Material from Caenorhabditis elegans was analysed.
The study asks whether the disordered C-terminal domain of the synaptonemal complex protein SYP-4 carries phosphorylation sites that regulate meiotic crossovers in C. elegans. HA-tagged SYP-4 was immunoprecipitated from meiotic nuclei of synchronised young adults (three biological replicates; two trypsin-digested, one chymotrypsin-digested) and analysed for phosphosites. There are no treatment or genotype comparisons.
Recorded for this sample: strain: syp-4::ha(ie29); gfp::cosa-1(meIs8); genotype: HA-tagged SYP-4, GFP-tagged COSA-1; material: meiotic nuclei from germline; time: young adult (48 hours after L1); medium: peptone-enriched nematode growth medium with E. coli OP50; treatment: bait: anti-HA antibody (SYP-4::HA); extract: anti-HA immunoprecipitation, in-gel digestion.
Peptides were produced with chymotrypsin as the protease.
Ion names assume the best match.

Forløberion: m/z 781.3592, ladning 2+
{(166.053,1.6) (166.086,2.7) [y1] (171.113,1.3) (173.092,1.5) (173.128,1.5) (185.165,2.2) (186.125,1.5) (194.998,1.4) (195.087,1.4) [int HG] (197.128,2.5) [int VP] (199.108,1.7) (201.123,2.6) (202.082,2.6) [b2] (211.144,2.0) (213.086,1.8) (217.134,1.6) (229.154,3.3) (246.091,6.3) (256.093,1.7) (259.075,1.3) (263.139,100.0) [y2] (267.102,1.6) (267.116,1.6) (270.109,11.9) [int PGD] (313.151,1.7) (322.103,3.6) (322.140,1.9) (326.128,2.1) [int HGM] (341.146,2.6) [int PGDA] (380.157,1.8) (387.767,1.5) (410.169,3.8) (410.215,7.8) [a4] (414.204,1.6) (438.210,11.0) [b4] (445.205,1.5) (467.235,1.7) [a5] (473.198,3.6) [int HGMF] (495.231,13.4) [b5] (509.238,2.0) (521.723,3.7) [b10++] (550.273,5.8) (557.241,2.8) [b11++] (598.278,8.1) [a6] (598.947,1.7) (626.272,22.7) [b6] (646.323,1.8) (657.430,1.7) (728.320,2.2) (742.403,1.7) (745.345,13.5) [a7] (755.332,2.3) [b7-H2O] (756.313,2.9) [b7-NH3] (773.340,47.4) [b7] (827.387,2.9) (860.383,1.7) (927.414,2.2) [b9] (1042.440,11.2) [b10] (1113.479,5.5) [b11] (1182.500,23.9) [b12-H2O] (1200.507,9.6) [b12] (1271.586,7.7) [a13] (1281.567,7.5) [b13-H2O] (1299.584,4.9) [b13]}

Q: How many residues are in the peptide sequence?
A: It has 15 residues.

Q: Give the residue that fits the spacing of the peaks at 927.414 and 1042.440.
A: Peak-to-peak difference 115.026; matches aspartate (D), residue mass 115.027.

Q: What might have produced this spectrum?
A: SNVHGMFPGDASVPF - 99%